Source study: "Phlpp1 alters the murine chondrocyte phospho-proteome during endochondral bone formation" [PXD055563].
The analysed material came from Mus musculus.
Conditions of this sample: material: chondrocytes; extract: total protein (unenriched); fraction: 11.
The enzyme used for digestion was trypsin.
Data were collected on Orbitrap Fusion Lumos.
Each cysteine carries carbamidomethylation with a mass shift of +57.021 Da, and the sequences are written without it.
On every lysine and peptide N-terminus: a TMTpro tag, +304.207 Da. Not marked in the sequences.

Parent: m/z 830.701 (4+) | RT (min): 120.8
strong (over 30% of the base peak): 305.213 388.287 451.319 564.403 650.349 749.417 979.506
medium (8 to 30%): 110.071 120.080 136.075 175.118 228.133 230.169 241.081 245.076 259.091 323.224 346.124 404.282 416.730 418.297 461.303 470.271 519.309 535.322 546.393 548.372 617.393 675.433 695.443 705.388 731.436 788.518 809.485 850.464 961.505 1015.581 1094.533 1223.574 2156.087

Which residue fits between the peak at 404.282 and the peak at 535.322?
With a residue mass of 131.040, methionine (M) matches the gap of 131.040.

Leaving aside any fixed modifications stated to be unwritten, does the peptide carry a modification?
No, there is none to report.

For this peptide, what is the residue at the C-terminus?
Lysine, written K.

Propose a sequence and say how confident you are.
VMDVTEDEEEEIKLEINMLK
ID confidence: almost certain, 99%

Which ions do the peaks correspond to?
228.133 is internal IN, 241.081 is internal EE-18, 245.076 is internal ED, 259.091 is internal EE, 305.213 is intact tag, 346.124 is internal TED, 404.282 is b1, 451.319 is y1, 535.322 is b2, 546.393 is y2-18, 564.403 is y2, 650.349 is b3, 675.433 is internal EIK, 695.443 is y3, 749.417 is b4, 788.518 is internal EIKL, 809.485 is y4, 850.464 is b5, 979.506 is b6, 1094.533 is b7, 1223.574 is b8, 2156.087 is b13